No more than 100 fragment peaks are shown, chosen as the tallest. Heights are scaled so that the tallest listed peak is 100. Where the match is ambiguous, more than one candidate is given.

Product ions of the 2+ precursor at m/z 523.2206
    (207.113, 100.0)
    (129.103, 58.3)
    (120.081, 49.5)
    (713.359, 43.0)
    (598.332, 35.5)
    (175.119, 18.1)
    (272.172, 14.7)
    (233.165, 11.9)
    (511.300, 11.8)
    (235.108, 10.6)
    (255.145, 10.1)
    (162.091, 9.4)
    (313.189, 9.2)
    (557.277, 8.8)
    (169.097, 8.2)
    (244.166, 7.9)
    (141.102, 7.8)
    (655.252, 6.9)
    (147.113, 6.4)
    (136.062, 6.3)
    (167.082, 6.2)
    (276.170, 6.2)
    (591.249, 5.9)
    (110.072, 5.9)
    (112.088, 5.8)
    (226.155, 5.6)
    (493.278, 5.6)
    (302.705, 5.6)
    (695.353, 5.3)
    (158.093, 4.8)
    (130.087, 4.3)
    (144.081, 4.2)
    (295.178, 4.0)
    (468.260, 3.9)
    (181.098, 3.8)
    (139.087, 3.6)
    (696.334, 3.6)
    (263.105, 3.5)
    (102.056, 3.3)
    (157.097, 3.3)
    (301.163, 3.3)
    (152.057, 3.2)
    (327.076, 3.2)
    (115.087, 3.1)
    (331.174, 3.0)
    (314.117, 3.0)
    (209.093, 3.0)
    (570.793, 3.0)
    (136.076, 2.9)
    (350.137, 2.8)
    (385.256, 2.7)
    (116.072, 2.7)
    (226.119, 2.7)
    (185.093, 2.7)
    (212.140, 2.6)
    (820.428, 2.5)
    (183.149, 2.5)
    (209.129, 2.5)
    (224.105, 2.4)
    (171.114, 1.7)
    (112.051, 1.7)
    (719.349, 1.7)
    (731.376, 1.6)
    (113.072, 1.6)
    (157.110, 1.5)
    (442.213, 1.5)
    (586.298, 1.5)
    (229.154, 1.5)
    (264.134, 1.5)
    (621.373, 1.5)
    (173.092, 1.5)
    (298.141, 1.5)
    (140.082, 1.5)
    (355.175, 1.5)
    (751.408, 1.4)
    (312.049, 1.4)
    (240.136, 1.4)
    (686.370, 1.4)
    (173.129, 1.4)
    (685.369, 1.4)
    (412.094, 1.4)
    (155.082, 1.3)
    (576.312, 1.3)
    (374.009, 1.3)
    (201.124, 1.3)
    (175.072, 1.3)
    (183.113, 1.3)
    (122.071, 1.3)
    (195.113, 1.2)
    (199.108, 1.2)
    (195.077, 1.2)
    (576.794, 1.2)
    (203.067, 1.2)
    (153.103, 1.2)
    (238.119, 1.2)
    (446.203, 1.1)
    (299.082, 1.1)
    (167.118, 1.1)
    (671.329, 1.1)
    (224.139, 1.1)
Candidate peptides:
* SFDS[Phospho]GSLPR: 0.60
* SFDSGS[Phospho]LPR: 0.40
Fragment annotation under the best match:
- immonium R-NH3, 112.09
- immonium F, 120.08
- y(1)-H2O+, 157.11
- y(1)-NH3+, 158.09
- internal-SL-CO, 173.13
- y(1)+, 175.12
- internal-SL-H2O, 183.11
- internal-SL, 201.12
- a(2)+, 207.11
- b(2)+, 235.11
- y(2)-NH3+, 255.15
- internal-FD, 263.11
- y(2)+, 272.17
- b(3)+, 350.14
- y(3)+, 385.26
- y(5)-H2O+, 511.30
- y(6)-H3PO4+, 598.33
- y(7)-H3PO4+, 713.36

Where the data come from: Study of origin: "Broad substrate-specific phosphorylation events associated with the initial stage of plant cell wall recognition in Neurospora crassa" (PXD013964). Sample from Neurospora crassa. The instrument was Q Exactive.